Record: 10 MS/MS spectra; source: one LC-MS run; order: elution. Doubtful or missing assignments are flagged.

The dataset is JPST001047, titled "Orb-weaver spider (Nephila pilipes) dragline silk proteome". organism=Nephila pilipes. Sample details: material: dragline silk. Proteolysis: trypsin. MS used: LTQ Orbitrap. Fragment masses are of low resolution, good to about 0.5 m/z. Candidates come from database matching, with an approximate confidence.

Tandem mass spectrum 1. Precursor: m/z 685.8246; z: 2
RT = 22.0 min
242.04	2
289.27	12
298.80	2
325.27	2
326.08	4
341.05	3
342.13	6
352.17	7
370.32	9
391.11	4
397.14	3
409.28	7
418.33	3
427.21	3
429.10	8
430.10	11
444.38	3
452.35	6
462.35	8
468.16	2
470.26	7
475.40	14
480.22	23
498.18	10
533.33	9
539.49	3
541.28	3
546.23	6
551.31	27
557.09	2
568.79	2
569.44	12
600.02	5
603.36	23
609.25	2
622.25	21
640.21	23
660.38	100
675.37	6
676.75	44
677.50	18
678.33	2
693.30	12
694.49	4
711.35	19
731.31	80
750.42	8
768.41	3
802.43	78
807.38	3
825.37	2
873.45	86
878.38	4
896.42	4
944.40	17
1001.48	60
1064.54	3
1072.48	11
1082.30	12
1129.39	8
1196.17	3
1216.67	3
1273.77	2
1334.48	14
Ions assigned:
mz,ion
242.04,b3
289.27,y3
342.13,a5
352.17,b5-H2O
370.32,b5
409.28,b6-H2O
418.33,y4
427.21,b6
470.26,a7
475.40,y5
480.22,b7-H2O
498.18,b7
541.28,a8
546.23,y6
551.31,b8-H2O
569.44,b8
603.36,y7
622.25,b9-H2O
640.21,b9
660.38,y8
676.75,precursor-H2O(2+)
693.30,b10-H2O
694.49,b10-H2O 13C
711.35,b10
731.31,y9
750.42,b11-H2O
768.41,b11
802.43,y10
807.38,b12-H2O
825.37,b12
873.45,y11
878.38,b13-H2O
896.42,b13
944.40,y12
1001.48,y13
1064.54,b15-H2O
1072.48,y14
1082.30,b15
1129.39,y15
1216.67,y16
Plausible peptides:
  PGSGAGAAAAGGAGEGGR (confidence 99%)

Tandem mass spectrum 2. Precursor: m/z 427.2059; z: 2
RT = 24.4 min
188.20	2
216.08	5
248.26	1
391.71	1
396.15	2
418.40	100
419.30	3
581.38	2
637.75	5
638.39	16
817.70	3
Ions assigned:
mz,ion
188.20,a2
216.08,b2
248.26,y2
418.40,precursor-H2O(2+)
581.38,y5
638.39,y6
Plausible peptides:
  NTGN(deam)AFTK (confidence 65%)
  something unlisted (confidence 35%)

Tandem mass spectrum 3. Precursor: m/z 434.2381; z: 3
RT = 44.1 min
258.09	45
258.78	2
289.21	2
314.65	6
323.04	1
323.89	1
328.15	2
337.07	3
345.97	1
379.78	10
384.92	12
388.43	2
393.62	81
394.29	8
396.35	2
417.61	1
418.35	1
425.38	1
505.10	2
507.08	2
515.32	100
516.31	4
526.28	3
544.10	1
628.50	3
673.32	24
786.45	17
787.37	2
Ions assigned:
mz,ion
258.09,y4(2+)
314.65,y5(2+)
337.07,b6(2+)
384.92,b7-H2O(2+)
393.62,b7(2+)
515.32,y4
516.31,y4 13C
526.28,b5
628.50,y5
673.32,b6
786.45,b7
787.37,b7 13C
Plausible peptides:
  NKPVSFLPENR (confidence 99%)

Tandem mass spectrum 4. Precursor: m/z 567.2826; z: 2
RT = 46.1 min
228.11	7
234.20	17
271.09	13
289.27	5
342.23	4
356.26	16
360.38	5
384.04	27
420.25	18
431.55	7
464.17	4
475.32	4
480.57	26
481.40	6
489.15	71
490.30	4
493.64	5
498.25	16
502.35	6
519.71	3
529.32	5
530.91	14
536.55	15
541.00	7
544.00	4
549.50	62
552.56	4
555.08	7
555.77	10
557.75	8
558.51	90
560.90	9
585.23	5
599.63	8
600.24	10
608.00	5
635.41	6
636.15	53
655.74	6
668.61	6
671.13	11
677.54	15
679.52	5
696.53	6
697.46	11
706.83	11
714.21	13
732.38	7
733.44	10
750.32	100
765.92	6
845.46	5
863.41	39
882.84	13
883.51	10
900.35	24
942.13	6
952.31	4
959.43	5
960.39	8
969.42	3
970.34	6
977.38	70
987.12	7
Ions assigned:
mz,ion
234.20,y2
271.09,b3
356.26,a4
384.04,b4
420.25,y3
489.15,y8(2+)
498.25,b5
549.50,y4
558.51,precursor-H2O(2+)
585.23,b6
636.15,y5
714.21,b7
732.38,y6-H2O
750.32,y6
845.46,y7-H2O
863.41,y7
883.51,b8-NH3
900.35,b8
960.39,y8-NH3
969.42,b9-H2O
970.34,b9-NH3
977.38,y8
Plausible peptides:
  GVNLNSEWSK (confidence 99%)

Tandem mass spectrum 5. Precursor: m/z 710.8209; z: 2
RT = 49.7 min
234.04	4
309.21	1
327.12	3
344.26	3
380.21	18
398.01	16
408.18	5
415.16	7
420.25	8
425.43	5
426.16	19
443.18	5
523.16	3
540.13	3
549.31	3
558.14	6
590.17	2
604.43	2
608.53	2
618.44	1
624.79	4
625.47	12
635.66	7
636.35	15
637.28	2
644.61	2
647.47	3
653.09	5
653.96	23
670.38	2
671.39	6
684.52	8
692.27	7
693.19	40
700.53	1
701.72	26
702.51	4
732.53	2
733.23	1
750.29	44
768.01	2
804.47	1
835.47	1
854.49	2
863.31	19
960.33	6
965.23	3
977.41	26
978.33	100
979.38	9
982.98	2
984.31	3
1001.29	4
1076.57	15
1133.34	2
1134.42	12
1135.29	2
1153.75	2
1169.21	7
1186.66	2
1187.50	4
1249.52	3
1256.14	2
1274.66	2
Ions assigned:
mz,ion
234.04,y2
327.12,b4-NH3
344.26,b4
415.16,a5
420.25,y3
426.16,b5-NH3
443.18,b5
540.13,b6-H2O
549.31,y4
558.14,b6
625.47,y11(2+)
636.35,y5
637.28,y5 13C
653.09,b7-H2O
653.96,y12(2+)
671.39,b7
701.72,precursor-H2O(2+)
750.29,y6
854.49,b9-H2O
863.31,y7
960.33,y8-H2O
978.33,y8
979.38,y8 13C
984.31,b10-NH3
1001.29,b10
1134.42,y10
1135.29,y10 13C
1187.50,b11
1249.52,y11
Plausible peptides:
  NGN(deam)GVN(deam)LNSEWSK (confidence 80%)
  N(deam)GNGVN(deam)LNSEWSK (confidence 15%)
Localization is not certain.

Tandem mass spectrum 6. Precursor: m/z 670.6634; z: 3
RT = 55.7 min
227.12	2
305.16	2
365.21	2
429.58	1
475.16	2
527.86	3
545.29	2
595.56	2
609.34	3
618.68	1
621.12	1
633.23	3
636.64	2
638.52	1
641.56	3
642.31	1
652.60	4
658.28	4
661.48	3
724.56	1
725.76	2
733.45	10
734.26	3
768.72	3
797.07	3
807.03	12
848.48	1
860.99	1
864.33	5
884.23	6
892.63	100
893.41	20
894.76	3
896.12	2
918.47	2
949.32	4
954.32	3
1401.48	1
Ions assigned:
mz,ion
227.12,b2
475.16,y8-H2O(2+)
545.29,b5
609.34,y5
633.23,y16(3+)
658.28,b6
733.45,y12(2+)
807.03,y13(2+)
864.33,y14(2+)
892.63,y15(2+)
Plausible peptides:
  LIGNFIPQC(cam)ENN(deam)GNYKK (confidence 90%)

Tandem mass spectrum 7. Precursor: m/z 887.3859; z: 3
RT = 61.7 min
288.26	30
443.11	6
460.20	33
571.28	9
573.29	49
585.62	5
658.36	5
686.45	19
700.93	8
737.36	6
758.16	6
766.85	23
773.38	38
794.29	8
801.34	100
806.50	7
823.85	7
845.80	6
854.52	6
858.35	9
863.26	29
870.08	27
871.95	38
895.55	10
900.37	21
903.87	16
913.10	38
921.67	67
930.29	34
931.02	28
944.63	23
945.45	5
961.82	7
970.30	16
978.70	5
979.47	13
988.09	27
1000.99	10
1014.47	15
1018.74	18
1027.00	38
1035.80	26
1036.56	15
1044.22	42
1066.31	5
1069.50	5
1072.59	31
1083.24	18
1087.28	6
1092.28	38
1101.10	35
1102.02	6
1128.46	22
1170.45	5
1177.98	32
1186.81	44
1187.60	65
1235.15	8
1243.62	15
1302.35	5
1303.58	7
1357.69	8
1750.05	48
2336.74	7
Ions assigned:
mz,ion
288.26,y2
460.20,y4
571.28,b5
573.29,y5
658.36,b6
686.45,y6
766.85,b14(2+)
773.38,b7
794.29,y14(2+)
801.34,y7
823.85,b15(2+)
858.35,y15(2+)
871.95,b16-H2O(2+)
900.37,y8
921.67,b17-H2O(2+) or b17-NH3(2+)
930.29,b17(2+)
944.63,y17(2+)
978.70,b18-H2O(2+)
988.09,b18(2+)
1014.47,y9
1035.80,b19-H2O(2+) or b19-NH3(2+)
1044.22,b19(2+)
1092.28,b20-H2O(2+) or b20-NH3(2+)
1101.10,b20(2+)
1128.46,y10
1170.45,b11-H2O
1177.98,b22-H2O(2+)
1186.81,b22(2+)
1243.62,y11 or b23(2+)
1302.35,y23(2+)
1303.58,b12
1357.69,y12
Plausible peptides:
  GRDNQSDN(deam)GQDDNDNNVDILGDLR (confidence 90%)
  GRDNQSDNGQDDN(deam)DNNVDILGDLR (confidence 5%)
Localization is not certain.

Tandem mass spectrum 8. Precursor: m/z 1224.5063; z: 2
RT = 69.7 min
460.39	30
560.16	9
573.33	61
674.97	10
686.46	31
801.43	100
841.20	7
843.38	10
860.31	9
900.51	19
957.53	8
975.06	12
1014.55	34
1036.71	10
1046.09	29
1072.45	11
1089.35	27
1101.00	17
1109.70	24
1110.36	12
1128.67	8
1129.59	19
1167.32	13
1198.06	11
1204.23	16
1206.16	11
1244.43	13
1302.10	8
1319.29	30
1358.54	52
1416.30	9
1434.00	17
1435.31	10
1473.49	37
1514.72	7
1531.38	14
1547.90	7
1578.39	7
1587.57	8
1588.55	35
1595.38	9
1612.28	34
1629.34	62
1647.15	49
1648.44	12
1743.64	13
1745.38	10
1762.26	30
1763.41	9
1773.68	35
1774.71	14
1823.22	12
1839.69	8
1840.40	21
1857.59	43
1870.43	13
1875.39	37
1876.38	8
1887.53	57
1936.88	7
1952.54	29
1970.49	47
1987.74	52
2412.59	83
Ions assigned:
mz,ion
460.39,y4
560.16,b5
573.33,y5
674.97,b6
686.46,y6
801.43,y7
843.38,b8-NH3
860.31,b8
900.51,y8
975.06,b9
1014.55,y9
1046.09,y19(2+)
1101.00,y20-H2O(2+)
1109.70,y20(2+)
1129.59,y10
1167.32,y21(2+)
1204.23,b11
1244.43,y11
1319.29,b12
1358.54,y12
1416.30,b13-H2O
1473.49,y13
1531.38,b14-NH3
1588.55,y14
1629.34,b15-H2O
1745.38,b16-NH3
1762.26,b16
1763.41,b16 13C
1773.68,y16
1774.71,y16 13C
1857.59,b17-H2O
1875.39,b17
1876.38,b17 13C
1970.49,b18-H2O
Plausible peptides:
  DNQSDN(deam)GQDDNDN(deam)NVDILGDLR (confidence 85%)
  DNQSDNGQ(deam)DDNDN(deam)NVDILGDLR (confidence 5%)
Localization is not certain.

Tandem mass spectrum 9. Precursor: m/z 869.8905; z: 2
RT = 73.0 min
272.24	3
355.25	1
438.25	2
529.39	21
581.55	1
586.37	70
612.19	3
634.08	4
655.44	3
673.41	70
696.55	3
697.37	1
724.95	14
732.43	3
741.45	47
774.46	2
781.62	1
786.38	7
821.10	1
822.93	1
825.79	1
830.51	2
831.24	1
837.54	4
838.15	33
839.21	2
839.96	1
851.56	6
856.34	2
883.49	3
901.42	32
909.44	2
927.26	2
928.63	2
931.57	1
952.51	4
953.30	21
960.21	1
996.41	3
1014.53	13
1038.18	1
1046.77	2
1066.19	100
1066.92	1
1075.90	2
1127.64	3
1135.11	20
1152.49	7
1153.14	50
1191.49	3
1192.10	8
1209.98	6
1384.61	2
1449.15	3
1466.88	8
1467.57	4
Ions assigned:
mz,ion
272.24,y2
529.39,y4
586.37,y5
612.19,b5
655.44,y6-H2O
673.41,y6
724.95,b6
732.43,y13-H2O(2+)
741.45,y13(2+)
786.38,y7
838.15,b7
839.21,b7 13C
883.49,y8-H2O
901.42,y8
953.30,b8
996.41,y9-H2O
1014.53,y9
1066.19,b9
1127.64,y10
1467.57,b13
Plausible peptides:
  C(pyrocam)NPPC(cam)ILDISGPC(cam)PR (confidence 75%)
  something unlisted (confidence 25%)

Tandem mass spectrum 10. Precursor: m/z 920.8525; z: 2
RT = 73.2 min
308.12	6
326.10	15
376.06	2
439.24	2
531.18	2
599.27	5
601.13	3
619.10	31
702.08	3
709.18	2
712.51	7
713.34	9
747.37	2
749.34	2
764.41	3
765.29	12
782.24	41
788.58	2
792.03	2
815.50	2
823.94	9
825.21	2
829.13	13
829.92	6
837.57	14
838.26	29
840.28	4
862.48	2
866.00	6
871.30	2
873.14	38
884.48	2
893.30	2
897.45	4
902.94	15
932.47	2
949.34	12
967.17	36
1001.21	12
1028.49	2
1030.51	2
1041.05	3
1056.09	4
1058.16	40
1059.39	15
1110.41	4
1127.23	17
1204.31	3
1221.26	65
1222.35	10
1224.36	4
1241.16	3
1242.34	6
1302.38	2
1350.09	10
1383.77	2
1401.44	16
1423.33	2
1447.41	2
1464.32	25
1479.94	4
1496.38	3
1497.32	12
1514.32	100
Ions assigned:
mz,ion
326.10,y2
376.06,b3
439.24,y3
599.27,y4
601.13,b5-H2O
619.10,b5
713.34,y5
765.29,b6-NH3
782.24,b6
873.14,y6
949.34,b8-H2O
967.17,b8
1001.21,y7
1041.05,y8-NH3
1058.16,y8
1110.41,b9-NH3
1127.23,b9
1204.31,y9-NH3
1221.26,y9
1222.35,y9 13C
1224.36,b10-NH3
1241.16,b10
1350.09,y10
1401.44,b11
1447.41,y11-NH3
1464.32,y11
1496.38,b12-H2O
1497.32,b12-NH3
1514.32,b12
Plausible peptides:
  VEFNEYGQC(cam)NC(cam)IC(cam)F via the M+1 peak (confidence 85%)
  something unlisted (confidence 15%)